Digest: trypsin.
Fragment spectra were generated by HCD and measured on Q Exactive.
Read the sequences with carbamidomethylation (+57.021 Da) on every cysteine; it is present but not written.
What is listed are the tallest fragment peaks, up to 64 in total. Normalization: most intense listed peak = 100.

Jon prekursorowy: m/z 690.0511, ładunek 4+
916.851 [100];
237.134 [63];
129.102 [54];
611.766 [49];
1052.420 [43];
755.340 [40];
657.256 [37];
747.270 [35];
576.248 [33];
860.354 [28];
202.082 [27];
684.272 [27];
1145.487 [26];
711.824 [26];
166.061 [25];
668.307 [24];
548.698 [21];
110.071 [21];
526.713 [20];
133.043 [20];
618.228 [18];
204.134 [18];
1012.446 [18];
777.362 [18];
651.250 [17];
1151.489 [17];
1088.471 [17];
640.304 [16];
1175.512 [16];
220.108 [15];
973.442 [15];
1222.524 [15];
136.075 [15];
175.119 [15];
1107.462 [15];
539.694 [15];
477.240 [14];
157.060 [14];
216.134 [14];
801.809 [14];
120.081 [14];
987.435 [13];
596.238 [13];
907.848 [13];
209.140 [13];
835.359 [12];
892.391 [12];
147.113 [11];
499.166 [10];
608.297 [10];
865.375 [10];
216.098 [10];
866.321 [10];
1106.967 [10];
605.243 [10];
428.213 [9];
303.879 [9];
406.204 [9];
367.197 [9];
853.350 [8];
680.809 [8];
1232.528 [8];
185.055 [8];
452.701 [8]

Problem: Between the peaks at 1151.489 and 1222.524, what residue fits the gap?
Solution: A residue mass of 71.037, that of alanine (A), matches the observed gap of 71.035.

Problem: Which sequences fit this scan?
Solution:
  SNSQKPETDTCSSLAVCDHYASGSR | high

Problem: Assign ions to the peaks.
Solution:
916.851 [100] none;
237.134 [63] none;
129.102 [54] none;
611.766 [49] y11 2+;
1052.420 [43] y9;
755.340 [40] y14 2+;
657.256 [37] none;
747.270 [35] none;
576.248 [33] y10 2+;
860.354 [28] none;
202.082 [27] b2;
684.272 [27] none;
1145.487 [26] none;
711.824 [26] y13 2+;
166.061 [25] none;
668.307 [24] y12 2+;
548.698 [21] none;
110.071 [21] imm. H;
526.713 [20] y9 2+;
133.043 [20] imm. C(cam);
618.228 [18] none;
204.134 [18] none;
1012.446 [18] none;
777.362 [18] y7;
651.250 [17] none;
1151.489 [17] y10;
1088.471 [17] none;
640.304 [16] y6;
1175.512 [16] none;
220.108 [15] none;
973.442 [15] none;
1222.524 [15] y11;
136.075 [15] imm. Y;
175.119 [15] y1;
1107.462 [15] y20 2+ 13C;
539.694 [15] none;
477.240 [14] y5;
157.060 [14] none;
216.134 [14] none;
801.809 [14] none;
120.081 [14] none;
987.435 [13] b9;
596.238 [13] none;
907.848 [13] none;
209.140 [13] none;
835.359 [12] y15 2+;
892.391 [12] y8;
147.113 [11] none;
499.166 [10] none;
608.297 [10] none;
865.375 [10] none;
216.098 [10] int. ASG;
866.321 [10] none;
1106.967 [10] y20 2+;
605.243 [10] none;
428.213 [9] none;
303.879 [9] none;
406.204 [9] y4;
367.197 [9] none;
853.350 [8] none;
680.809 [8] none;
1232.528 [8] none;
185.055 [8] b2-NH3;
452.701 [8] none

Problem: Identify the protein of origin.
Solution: Serine/threonine/tyrosine-interacting-like protein 2 (STYXL2, Q5VZP5), residues 902 to 926.

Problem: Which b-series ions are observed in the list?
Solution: b2 and b9.

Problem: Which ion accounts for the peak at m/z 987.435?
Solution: The peak at m/z 987.435 belongs to b9, i.e. the first 9 residues (SNSQKPETD), charge 1+.